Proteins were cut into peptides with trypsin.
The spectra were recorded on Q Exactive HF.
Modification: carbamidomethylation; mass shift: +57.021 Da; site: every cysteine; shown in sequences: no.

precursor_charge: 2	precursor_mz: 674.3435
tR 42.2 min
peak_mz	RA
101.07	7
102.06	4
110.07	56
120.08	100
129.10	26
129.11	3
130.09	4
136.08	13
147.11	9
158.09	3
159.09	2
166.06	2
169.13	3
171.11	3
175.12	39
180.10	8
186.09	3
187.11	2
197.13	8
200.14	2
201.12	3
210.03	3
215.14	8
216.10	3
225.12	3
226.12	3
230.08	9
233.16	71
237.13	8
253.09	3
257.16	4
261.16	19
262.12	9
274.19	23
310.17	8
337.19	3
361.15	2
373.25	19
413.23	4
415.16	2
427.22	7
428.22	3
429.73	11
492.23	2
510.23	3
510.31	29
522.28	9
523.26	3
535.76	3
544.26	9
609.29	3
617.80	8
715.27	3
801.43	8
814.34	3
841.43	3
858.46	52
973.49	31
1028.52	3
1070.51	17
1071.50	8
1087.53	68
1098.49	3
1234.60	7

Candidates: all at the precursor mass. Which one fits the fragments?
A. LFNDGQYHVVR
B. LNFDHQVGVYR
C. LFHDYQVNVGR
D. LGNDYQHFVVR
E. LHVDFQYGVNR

A, i.e. LFNDGQYHVVR.

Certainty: high, 99%
Labelled peaks: imm. Q (101.07) | imm. H (110.07) | imm. F (120.08) | imm. R (129.11) | imm. Y (136.08) | y1-17 (158.09) | y1 (175.12) | int GQ (186.09) | int ND (230.08) | a2 (233.16) | int HV (237.13) | y2-17 (257.16) | b2 (261.16) | int FN (262.12) | y2 (274.19) | y5^2 (337.19) | y3 (373.25) | int NDGQ (415.16) | y7^2 (429.73) | y4 (510.31) | y9-17^2 (535.76) | y9^2 (544.26) | y10-17^2 (609.29) | y10^2 (617.80) | y6 (801.43) | y7-17 (841.43) | y7 (858.46) | y8 (973.49) | y9-17 (1070.51) | y9 (1087.53) | y10 (1234.60)